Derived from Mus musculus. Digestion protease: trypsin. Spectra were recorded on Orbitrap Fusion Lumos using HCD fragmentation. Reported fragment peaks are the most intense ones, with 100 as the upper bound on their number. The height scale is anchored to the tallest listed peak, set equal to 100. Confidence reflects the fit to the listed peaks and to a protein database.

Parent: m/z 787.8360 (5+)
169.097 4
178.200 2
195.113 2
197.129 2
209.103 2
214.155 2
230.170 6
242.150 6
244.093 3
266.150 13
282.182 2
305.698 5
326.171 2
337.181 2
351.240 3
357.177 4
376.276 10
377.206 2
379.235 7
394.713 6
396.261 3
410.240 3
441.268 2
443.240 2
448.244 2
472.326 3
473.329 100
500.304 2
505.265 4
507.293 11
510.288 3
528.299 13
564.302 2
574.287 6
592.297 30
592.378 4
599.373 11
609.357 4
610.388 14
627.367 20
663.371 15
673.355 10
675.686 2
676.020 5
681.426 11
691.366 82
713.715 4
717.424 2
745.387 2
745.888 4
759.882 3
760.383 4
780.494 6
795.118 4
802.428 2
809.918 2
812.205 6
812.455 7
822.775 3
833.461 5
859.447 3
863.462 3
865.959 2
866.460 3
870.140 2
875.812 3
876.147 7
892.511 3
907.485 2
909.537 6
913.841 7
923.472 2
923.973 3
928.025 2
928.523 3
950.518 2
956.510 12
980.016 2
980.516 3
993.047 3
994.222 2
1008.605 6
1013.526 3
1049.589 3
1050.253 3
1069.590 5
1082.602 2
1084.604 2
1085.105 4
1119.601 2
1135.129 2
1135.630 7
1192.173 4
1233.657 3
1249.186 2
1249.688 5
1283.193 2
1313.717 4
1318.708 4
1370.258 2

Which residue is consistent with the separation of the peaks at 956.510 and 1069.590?
The match is leucine or isoleucine (L/I): gap 113.080, residue mass 113.084.

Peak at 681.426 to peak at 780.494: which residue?
The residue mass of valine (V) is 99.068, which matches the gap of 99.068.

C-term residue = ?
K = lysine.

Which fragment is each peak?
  473.329 y2
  691.366 b5
  592.297 b4
  627.367 b5-64
  663.371 a5
  610.388 y3
  528.299 b4-64
  266.150 PPA internal
  956.510 b8
  507.293 PPALQ internal
  681.426 y4
  376.276 y1
  673.355 b5-18
  379.235 PPAL internal
  876.147 y21(3+) iso1
  574.287 b4-18
  230.170 intact tag
  909.537 y6
  242.150 LQ internal
  1008.605 y7
  780.494 y5
  305.698 y3(2+)
  1249.688 y20(2+) iso1
  1069.590 b9
  1085.105 y17(2+) iso1
  505.265 b3
  169.097 PA internal
  592.378 y3-18
  357.177 LQD internal
  928.523 y14(2+) iso1
  892.511 y6-17
  410.240 PALQ internal
  875.812 y21(3+)
  244.093 QD internal
  195.113 PP internal
  282.182 PAL internal
  564.302 a4
  1135.129 y18(2+)
  197.129 VP internal
  214.155 LQ-28 internal
  1084.604 y17(2+)
  377.206 b1
  928.025 y14(2+)
  448.244 b2
  209.103 AH internal
  1249.186 y20(2+)
  326.171 PDL internal
  441.268 b3-64

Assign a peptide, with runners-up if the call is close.
[+229.1629]-M[+15.9949]AGSVPPALQLQDLTALEERHPDLVVEVAHPK[+229.1629] - 0.99